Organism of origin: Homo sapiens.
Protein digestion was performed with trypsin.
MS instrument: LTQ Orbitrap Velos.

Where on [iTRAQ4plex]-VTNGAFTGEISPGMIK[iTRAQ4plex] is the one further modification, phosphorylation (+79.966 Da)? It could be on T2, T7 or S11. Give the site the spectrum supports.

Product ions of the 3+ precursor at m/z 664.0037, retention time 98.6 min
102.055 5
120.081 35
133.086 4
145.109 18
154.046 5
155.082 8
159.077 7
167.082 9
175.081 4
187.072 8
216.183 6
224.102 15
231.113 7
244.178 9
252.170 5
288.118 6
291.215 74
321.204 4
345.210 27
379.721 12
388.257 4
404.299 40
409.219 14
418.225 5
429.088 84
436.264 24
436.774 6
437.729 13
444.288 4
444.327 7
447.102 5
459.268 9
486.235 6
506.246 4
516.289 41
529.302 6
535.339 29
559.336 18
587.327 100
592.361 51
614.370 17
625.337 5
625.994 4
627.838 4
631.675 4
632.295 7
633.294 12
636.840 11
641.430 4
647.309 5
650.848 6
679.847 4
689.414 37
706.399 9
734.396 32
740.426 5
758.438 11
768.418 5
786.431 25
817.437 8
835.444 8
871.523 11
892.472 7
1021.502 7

The modification is assigned to S11: [iTRAQ4plex]-VTNGAFTGEIS[Phospho]PGMIK[iTRAQ4plex]. Judged by b7 at 835.444, b8 at 892.472 and b9 at 1021.502, the fit is to S11 and not to T7. The observation of b4 at 516.289, b5 at 587.327 and b6 at 734.396 is consistent with S11 and inconsistent with T2.

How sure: very strong, 99%
Ion assignments:
291.215 y1
404.299 y2
535.339 y3
592.361 y4
689.414 y5
345.210 y5 2+
244.178 b1
459.268 b3
516.289 b4
587.327 b5
734.396 b6
835.444 b7
892.472 b8
1021.502 b9
758.438 y6-H3PO4
379.721 y6-H3PO4 2+
871.523 y7-H3PO4
436.264 y7-H3PO4 2+
817.437 b7-H2O
216.183 a1
559.336 a5
706.399 a6
155.082 int(PG)
159.077 int(TG)
187.072 int(GE)
288.118 int(TGE)
102.055 Imm-E
120.081 Imm-F
145.109 whole tag